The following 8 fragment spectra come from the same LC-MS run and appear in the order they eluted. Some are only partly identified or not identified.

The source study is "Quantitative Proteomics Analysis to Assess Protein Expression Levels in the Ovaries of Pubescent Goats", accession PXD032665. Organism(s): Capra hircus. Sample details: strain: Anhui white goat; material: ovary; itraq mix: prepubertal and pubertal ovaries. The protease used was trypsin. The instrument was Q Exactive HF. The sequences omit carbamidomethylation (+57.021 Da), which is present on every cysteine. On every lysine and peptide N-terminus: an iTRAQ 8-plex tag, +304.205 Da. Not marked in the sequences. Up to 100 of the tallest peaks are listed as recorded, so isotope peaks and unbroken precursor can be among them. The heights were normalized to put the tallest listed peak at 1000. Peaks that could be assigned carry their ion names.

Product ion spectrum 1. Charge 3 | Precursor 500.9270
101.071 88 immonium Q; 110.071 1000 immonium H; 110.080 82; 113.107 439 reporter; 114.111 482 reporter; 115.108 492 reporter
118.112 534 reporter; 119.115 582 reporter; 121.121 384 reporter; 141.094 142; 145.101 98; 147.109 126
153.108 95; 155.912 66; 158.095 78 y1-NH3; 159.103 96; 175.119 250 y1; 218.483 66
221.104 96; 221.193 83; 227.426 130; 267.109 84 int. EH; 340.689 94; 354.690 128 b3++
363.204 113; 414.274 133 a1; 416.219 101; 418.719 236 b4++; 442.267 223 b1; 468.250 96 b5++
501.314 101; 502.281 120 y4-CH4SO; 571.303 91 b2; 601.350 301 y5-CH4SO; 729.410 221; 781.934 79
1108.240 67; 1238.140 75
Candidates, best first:
- HEHQVM[+15.9949]LMR: 70%
- HEHQVMLM[+15.9949]R: 30%
The fragments leave the site open.

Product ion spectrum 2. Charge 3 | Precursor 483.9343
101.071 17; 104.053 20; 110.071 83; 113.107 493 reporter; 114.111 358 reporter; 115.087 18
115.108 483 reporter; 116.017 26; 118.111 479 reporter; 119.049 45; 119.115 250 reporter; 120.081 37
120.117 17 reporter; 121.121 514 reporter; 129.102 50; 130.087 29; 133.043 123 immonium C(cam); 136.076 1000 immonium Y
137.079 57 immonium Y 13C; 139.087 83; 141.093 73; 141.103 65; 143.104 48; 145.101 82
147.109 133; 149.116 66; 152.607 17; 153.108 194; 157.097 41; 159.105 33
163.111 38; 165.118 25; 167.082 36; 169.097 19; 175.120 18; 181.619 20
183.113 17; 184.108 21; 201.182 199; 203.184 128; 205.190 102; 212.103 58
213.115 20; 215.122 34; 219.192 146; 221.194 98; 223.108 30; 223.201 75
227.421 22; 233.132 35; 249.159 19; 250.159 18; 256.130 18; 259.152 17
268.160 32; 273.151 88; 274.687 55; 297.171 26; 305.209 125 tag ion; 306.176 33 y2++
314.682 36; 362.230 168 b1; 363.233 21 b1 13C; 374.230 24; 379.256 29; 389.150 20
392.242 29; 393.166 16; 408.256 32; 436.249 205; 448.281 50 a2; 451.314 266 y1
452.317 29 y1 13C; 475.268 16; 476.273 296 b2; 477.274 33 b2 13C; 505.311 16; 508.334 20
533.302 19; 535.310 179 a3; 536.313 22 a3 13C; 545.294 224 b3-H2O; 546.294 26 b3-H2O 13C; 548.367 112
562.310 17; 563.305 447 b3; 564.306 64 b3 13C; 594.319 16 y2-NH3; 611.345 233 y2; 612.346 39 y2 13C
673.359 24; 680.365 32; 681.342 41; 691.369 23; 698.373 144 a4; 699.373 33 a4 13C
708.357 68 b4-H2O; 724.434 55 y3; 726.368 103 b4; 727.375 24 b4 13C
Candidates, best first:
- GNSYICK: 99%

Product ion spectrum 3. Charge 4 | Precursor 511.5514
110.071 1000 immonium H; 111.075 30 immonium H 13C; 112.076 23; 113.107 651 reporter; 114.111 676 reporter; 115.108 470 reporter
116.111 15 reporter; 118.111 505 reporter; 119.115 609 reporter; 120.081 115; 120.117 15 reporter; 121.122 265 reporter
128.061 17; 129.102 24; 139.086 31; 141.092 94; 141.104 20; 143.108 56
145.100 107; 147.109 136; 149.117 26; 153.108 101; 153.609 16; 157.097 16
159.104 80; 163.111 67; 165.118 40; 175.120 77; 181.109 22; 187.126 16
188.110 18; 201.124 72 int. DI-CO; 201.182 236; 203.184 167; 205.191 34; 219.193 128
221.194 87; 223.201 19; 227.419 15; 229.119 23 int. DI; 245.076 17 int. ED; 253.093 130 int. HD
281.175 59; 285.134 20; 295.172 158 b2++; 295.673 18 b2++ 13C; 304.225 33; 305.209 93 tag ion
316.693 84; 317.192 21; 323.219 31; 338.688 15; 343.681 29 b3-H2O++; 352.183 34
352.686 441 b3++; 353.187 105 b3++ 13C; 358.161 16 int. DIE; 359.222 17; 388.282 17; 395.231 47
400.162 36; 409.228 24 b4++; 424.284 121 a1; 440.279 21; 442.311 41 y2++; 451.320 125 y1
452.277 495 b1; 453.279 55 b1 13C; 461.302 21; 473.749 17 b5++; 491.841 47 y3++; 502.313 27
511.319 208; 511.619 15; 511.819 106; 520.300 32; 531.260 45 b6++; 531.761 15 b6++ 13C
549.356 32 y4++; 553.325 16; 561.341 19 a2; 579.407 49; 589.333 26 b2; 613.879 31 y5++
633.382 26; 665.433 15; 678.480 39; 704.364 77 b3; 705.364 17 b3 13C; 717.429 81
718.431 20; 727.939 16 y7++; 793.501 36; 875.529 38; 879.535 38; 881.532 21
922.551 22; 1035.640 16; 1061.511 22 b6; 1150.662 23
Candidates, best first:
- FHDIEDVKK: 99%

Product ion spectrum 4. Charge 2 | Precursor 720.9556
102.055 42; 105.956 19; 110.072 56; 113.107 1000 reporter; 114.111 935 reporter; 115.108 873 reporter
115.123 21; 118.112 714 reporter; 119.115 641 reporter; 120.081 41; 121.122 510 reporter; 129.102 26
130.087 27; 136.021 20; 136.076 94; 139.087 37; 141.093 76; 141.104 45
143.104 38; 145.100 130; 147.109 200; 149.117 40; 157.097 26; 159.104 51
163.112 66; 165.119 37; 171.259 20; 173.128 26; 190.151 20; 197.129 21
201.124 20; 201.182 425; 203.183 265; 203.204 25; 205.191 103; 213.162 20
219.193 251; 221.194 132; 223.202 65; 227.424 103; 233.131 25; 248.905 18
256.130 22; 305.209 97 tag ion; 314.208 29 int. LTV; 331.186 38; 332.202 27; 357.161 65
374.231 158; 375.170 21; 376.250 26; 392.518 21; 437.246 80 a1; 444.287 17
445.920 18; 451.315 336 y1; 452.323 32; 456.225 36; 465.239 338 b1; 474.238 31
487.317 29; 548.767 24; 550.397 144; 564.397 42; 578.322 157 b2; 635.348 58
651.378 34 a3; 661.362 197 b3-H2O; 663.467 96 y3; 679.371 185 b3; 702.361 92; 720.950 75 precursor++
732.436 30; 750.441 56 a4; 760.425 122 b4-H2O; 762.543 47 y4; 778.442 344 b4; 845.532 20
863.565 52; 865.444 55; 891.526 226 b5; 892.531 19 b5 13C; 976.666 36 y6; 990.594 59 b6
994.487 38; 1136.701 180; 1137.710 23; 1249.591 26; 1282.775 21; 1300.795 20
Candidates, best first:
- CLTVIVK: 98%

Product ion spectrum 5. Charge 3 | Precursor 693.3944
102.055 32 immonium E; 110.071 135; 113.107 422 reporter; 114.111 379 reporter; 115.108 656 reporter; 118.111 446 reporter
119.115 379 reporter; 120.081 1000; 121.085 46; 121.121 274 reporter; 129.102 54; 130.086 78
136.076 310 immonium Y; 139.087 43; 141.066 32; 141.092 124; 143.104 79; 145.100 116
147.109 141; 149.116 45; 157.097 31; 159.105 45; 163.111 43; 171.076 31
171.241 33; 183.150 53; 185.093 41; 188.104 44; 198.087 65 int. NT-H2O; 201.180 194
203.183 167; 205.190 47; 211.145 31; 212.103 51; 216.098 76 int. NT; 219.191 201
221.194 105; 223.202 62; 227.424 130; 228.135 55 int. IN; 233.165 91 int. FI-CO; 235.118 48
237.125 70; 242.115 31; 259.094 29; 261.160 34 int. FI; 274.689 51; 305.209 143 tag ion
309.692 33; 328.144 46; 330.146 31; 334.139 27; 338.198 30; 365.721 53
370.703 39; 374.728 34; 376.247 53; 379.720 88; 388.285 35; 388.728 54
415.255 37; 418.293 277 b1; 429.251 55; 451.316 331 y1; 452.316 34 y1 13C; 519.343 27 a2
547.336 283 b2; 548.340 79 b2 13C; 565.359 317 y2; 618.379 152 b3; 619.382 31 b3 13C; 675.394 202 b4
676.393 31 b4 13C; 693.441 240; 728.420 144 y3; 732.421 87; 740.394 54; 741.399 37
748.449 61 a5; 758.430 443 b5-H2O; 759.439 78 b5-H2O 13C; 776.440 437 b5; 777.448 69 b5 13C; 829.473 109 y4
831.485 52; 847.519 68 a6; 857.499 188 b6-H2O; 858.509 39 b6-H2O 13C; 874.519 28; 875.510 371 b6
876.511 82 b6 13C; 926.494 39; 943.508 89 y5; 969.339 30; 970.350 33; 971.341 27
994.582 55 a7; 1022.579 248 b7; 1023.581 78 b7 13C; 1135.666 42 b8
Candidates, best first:
- LEAGTVFINTYNK: 99%

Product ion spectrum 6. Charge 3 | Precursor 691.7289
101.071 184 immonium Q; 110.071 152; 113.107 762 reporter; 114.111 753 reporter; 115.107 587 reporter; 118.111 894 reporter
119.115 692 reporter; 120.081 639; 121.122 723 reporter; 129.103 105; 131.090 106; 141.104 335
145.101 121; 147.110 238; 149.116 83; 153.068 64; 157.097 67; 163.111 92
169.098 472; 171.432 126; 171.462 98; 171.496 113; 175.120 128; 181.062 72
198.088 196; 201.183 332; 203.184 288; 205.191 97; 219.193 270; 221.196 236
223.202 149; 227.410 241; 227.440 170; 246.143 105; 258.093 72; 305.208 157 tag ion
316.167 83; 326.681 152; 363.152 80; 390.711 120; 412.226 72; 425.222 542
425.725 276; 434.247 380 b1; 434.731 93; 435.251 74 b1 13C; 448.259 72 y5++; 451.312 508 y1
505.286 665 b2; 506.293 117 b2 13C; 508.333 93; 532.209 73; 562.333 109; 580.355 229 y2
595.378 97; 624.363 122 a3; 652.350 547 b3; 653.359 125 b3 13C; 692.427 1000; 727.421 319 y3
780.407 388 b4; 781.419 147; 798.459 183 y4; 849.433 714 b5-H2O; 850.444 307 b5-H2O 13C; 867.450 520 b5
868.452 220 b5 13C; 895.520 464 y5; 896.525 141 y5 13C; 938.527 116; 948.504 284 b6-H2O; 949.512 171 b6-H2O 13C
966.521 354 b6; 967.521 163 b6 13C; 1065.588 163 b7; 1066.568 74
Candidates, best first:
- EAFQSVVLPAFEK: 99%

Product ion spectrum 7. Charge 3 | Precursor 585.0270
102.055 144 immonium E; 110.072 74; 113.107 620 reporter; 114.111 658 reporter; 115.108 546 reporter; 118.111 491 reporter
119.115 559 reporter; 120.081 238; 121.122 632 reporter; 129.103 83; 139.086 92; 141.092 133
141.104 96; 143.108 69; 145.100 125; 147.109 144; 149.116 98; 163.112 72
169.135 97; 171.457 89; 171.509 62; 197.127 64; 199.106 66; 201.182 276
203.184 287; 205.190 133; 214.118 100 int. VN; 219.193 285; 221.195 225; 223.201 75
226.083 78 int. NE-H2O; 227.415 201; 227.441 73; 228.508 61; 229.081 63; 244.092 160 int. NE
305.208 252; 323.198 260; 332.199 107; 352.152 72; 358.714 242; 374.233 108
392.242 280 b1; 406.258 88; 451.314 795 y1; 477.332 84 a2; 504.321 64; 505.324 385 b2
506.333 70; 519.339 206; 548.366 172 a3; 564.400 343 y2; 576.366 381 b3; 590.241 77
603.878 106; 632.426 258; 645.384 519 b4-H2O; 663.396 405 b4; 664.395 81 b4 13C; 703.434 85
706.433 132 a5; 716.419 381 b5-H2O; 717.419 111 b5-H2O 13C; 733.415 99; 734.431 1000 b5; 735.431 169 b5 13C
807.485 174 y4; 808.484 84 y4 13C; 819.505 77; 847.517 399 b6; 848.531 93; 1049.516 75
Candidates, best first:
- SIASAIVNELK: 99%

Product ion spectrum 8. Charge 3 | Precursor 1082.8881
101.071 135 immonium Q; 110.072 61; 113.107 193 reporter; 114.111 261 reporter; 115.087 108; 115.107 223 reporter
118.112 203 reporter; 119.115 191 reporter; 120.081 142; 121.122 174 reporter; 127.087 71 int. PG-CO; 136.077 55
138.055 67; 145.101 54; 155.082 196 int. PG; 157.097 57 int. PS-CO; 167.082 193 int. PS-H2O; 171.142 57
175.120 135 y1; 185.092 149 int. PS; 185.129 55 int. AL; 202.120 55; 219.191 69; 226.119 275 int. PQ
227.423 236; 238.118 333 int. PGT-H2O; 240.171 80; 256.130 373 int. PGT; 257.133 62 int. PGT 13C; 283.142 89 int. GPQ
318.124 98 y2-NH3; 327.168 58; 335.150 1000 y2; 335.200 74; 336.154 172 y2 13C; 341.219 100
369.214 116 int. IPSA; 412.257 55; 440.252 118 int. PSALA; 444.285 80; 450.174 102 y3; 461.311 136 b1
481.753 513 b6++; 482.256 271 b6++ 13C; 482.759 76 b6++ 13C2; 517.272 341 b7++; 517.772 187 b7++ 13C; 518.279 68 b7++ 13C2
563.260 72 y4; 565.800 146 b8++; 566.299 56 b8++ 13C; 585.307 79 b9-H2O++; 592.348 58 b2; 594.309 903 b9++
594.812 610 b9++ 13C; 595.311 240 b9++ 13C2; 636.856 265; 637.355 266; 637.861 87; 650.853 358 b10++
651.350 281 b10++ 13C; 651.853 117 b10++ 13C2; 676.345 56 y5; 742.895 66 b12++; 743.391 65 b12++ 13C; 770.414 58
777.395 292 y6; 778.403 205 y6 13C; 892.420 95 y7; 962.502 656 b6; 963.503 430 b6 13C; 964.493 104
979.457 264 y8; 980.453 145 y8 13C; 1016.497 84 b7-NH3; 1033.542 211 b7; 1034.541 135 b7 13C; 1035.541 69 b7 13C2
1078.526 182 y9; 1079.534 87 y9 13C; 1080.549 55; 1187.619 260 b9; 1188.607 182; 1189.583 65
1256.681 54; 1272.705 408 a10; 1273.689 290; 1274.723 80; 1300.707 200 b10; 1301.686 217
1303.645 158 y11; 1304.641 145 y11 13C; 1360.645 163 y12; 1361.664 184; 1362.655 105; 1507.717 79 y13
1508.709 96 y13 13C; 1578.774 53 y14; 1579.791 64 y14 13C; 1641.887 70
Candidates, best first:
- RMPGTDAPGIPSALAFGPQVSDTLLDCR: 99%